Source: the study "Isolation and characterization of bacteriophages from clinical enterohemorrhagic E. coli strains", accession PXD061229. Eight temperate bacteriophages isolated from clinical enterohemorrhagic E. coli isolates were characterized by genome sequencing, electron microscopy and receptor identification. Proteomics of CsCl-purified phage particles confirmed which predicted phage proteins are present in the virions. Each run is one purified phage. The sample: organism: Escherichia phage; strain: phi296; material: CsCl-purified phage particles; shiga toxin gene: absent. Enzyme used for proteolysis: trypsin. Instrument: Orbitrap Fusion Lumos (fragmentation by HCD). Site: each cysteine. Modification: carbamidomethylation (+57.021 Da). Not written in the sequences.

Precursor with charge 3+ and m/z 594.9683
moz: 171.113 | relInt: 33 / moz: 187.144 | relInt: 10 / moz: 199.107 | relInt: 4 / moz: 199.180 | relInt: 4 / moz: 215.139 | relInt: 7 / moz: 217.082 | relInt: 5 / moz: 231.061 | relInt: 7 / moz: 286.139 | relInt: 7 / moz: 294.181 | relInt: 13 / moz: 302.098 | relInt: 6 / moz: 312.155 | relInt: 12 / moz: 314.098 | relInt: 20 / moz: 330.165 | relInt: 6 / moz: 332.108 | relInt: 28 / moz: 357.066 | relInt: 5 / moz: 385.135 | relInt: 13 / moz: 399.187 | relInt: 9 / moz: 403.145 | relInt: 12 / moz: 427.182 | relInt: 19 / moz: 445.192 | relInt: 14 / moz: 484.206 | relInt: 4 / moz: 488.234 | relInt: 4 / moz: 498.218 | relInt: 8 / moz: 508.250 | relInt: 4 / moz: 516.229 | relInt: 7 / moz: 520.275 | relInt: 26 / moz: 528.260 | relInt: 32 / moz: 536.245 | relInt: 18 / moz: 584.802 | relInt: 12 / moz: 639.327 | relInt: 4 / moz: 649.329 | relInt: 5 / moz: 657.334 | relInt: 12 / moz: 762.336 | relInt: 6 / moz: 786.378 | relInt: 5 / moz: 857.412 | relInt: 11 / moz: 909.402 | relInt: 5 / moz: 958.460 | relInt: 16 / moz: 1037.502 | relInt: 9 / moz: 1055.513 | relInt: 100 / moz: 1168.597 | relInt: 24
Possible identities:
  VADDTILPTAEHPEFK	secure
Modifications: none; Molecular formula: C80H123N19O27; Calculated mass: 1781.8836 Da; Bond coverage: 10 of 15; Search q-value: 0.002; Precursor neutral mass: 1781.883 Da; Specificity: one end was not made by the enzyme; Residues the ladder does not order: V1-A2, D4-I6, P13-E14, F15-K16
Marked peaks:
- 171.113: b2
- 187.144: internal-TI-CO
- 199.107: internal-PT
- 215.139: internal-TI
- 217.082: internal-DT
- 231.061: internal-DD
- 286.139: b3
- 294.181: y2
- 302.098: internal-ADD
- 312.155: internal-DTI-H2O
- 314.098: internal-DDT-H2O
- 330.165: internal-DTI
- 332.108: internal-DDT
- 399.187: internal-PTAE
- 403.145: internal-ADDT
- 445.192: internal-DDTI
- 484.206: b5-H2O
- 520.275: y4
- 528.260: y9^2
- 536.245: internal-PTAEH
- 584.802: y10^2
- 639.327: y5-H2O
- 657.334: y5
- 786.378: y6
- 857.412: y7
- 958.460: y8
- 1037.502: y9-H2O
- 1055.513: y9
- 1168.597: y10